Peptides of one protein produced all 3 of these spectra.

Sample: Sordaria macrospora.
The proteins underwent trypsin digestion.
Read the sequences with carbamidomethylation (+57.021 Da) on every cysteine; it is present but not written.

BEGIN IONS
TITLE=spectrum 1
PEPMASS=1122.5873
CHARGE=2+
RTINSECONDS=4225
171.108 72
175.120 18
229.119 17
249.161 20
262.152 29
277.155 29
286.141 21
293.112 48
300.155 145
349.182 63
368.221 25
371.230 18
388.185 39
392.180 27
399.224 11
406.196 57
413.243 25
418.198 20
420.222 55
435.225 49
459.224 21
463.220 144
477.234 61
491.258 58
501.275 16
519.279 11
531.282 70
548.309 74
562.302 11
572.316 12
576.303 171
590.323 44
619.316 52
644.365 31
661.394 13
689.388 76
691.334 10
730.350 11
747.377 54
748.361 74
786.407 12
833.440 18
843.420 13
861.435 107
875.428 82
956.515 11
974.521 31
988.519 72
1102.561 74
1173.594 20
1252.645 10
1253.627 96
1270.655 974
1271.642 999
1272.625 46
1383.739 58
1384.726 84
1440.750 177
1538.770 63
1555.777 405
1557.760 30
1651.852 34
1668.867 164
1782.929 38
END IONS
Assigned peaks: 1270.655: y12 | 1555.777: y15 | 1440.750: y14 | 576.303: b5 | 1668.867: y16 | 300.155: b3 | 463.220: b4 | 861.435: b8 | 1253.627: y12-NH3 | 875.428: y8 | 689.388: b6 | 548.309: a5 | 1102.561: y10 | 988.519: y9 | 349.182: y3 | 1538.770: y15-NH3 | 491.258: y5 | 1383.739: y13 | 406.196: int. EYL | 420.222: y4 | 747.377: y7 | 619.316: y6 | 435.225: a4 | 293.112: int. EY | 388.185: int. EYL-H2O | 1651.852: y16-NH3 | 974.521: b9 | 262.152: y2 | 277.155: int. YL | 392.180: int. VEY | 286.141: int. LN[Deamidated]G | 249.161: int. YL-CO | 1173.594: y11 | 833.440: a8 | 175.120: y1 | 229.119: int. VE | 661.394: a6 | 843.420: b8-H2O | 786.407: b7-H2O | 519.279: int. EYLL | 730.350: y7-NH3 | 956.515: b9-H2O | 399.224: int. LLN[Deamidated]G | 1252.645: y12-H2O
Peptide candidates: {"AVEYLLN[Deamidated]GIPANLQQQAASSR": "99%"}

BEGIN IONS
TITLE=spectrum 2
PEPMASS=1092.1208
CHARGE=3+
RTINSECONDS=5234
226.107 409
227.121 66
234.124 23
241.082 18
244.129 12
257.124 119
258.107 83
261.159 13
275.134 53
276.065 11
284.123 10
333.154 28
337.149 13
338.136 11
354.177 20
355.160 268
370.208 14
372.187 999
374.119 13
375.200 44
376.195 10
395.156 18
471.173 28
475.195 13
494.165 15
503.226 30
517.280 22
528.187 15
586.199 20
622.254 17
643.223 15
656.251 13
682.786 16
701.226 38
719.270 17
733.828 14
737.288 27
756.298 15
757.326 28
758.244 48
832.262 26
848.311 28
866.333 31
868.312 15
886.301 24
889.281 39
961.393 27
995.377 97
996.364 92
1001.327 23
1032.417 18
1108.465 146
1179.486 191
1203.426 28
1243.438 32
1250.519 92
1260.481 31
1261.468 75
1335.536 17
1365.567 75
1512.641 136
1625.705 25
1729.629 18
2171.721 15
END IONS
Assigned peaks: 372.187: y3 | 355.160: y3-NH3 | 1179.486: b10 | 1108.465: b9 | 257.124: y2-H2O | 995.377: b8 | 1250.519: b11 | 258.107: y2-NH3 | 275.134: y2 | 375.200: int. NFL | 701.226: int. PEEDDD | 1243.438: y11-NH3 | 1260.481: y11 | 866.333: b7 | 503.226: y4 | 333.154: int. ANF | 1203.426: y10 | 471.173: int. PEED | 848.311: y7 | 737.288: b6 | 354.177: y3-H2O | 586.199: int. PEEDD | 622.254: b5 | 719.270: b6-H2O | 682.786: b12(2+) | 494.165: b4 | 370.208: int. LAAN | 261.159: int. FL | 374.119: int. DEE | 475.195: int. ACDK | 244.129: int. DK | 276.065: int. CD | 284.123: int. GPE
Peptide candidates: {"FACDKDEELAANFLFDQGPEEDDDMPQQ": "99%"}

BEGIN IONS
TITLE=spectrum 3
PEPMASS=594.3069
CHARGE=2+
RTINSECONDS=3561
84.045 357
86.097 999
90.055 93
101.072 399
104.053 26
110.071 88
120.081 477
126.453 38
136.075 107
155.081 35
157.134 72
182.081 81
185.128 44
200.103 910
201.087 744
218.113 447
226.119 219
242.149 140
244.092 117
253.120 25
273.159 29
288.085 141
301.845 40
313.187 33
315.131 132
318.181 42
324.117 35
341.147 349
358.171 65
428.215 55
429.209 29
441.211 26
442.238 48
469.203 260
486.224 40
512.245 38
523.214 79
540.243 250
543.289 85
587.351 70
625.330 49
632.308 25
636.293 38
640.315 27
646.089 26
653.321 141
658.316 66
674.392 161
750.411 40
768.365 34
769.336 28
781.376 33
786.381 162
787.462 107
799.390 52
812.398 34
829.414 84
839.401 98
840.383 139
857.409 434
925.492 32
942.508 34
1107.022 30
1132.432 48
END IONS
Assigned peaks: 86.097: L/I immonium | 200.103: y2-H2O | 201.087: y2-NH3 | 120.081: F immonium | 218.113: y2 | 857.409: b8 | 101.072: Q immonium | 84.045: Q-NH3 immonium | 341.147: int. PQD | 469.203: int. PQDQ | 540.243: int. PQDQA | 226.119: int. PQ | 786.381: b7 | 653.321: int. PQDQAI | 242.149: int. IQ | 840.383: b8-NH3 | 315.131: int. DQA | 244.092: int. QD | 839.401: b8-H2O | 90.055: y1 | 543.289: b5 | 829.414: a8 | 157.134: int. AI-CO | 658.316: b6 | 428.215: int. DQAI | 185.128: int. AI | 318.181: b3 | 768.365: b7-H2O | 313.187: y3-H2O | 640.315: b6-H2O
Peptide candidates: {"LGFPQDQAIQA": "99%"}

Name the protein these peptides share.
UV excision repair protein RAD23 (SMACR_02013, A0A8S8ZUM0).

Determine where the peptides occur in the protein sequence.
AVEYLLNGIPANLQQQAASSR (182-202), LGFPQDQAIQA (356-366), FACDKDEELAANFLFDQGPEEDDDMPQQ (368-395).

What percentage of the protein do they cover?
The covered part amounts to 60 of 395 residues (15%).